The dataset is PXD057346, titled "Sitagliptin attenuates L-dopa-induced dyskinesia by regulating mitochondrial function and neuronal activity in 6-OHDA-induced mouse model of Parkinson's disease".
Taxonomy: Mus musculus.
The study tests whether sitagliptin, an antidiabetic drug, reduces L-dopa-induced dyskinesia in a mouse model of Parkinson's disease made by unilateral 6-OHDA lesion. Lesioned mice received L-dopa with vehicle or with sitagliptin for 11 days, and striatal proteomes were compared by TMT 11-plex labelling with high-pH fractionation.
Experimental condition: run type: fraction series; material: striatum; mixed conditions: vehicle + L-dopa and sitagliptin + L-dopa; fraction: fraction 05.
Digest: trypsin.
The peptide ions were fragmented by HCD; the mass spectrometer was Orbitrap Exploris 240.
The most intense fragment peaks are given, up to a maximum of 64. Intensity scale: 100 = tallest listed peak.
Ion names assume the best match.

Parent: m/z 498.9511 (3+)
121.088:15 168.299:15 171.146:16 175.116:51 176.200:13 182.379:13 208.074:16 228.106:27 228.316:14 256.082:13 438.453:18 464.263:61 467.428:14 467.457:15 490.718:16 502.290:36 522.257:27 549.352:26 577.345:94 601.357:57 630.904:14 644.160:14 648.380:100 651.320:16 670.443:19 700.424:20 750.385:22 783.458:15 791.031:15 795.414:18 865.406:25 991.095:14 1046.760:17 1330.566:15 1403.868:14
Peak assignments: 175.116 y1 +R | 502.290 y4 +DIV | 601.357 y5 +V | 700.424 y6 +V | 464.263 b2 +[TMT6plex]-SF | 577.345 b3 +L | 648.380 b4 +A | 795.414 b5 +M[Oxidation] | 783.458 y7-CH4SO | 549.352 a3
Candidate sequences:
  [TMT6plex]-SFLAM[Oxidation]VVDIVR	firm, 99%
Mass error: -11.0 ppm
Matched intensity: 53%
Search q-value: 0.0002
Protein: Pyridoxal kinase (Pdxk, Q8K183)
Residues the ladder does not order: S1-F2, D8-V10